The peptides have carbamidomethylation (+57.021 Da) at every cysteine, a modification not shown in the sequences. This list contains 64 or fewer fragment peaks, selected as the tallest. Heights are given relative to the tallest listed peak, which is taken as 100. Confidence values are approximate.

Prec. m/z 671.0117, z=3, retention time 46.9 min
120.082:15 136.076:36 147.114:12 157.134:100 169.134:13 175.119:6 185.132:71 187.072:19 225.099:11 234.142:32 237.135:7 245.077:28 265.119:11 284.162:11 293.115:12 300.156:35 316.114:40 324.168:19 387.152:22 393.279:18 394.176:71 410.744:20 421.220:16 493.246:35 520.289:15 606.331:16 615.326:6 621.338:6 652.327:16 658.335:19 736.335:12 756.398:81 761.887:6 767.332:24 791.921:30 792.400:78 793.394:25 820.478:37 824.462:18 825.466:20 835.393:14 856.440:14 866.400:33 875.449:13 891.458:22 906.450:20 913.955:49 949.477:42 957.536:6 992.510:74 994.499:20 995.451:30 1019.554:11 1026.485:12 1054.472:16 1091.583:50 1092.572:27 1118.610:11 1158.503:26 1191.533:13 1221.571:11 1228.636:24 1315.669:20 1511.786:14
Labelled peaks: 147.11 is y1 +K; 234.14 is y2 +S; 394.18 is y3 +C; 493.25 is y4 +V; 606.33 is y5 +I; 792.40 is y7 +GE; 891.46 is y8 +V; 992.51 is y9 +T; 1091.58 is y10 +V; 1228.64 is y11 +H; 1315.67 is y12 +S; 658.34 is y12++; 1511.79 is y14 +PV; 756.40 is y14++; 791.92 is y15++ +A; 856.44 is y16++ +E; 913.96 is y17++ +D; 949.48 is y18++ +A; 185.13 is b2 +IA; 300.16 is b3 +D; 157.13 is a2; 187.07 is AD internal; 225.10 is SH internal; 237.14 is HV internal; 245.08 is DE internal; 284.16 is PVS internal; 316.11 is ADE internal; 324.17 is VSH internal; 387.15 is ADEA internal; 421.22 is PVSH internal; 520.29 is PVSHV internal; 621.34 is PVSHVT internal
Candidate: IADEAPVSHVTVGEIVCSK [confident]
Elemental formula: C86H143N23O30S | Error: +2.0 ppm | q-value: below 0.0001 | Protein match: Ubiquinone biosynthesis protein UbiV (ubiV, Q577A5) | Protein positions: 30-48 | Species: Brucella abortus

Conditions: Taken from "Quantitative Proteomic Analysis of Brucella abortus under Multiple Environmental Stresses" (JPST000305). Species sampled: Brucella abortus. Conditions of this sample: strain: 104-M; material: cells. Digest: trypsin. The instrument was Q Exactive.